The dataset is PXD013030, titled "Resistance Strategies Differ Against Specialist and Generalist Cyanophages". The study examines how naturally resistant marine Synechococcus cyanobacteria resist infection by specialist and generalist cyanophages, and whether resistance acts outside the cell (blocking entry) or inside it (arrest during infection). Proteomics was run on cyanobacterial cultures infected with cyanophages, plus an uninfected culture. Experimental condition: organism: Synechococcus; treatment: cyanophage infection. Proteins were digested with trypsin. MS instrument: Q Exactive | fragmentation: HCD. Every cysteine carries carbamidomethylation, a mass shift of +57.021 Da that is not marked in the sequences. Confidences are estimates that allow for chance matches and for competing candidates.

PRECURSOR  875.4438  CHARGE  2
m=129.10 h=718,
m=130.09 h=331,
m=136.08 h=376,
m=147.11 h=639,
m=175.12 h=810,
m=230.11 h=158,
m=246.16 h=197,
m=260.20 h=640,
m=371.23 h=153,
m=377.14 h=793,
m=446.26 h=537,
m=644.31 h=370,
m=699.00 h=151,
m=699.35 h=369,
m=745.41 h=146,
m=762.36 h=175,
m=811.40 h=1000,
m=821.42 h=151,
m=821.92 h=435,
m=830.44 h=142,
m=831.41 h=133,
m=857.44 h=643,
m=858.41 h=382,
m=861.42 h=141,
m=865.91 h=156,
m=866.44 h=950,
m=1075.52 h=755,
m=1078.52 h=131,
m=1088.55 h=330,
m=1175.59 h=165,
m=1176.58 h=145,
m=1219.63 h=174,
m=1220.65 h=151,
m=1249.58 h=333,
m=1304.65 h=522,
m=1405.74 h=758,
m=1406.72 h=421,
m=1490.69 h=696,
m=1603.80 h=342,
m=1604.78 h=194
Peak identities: -
Best match: no confident match
Precursor neutral mass: 1748.873 Da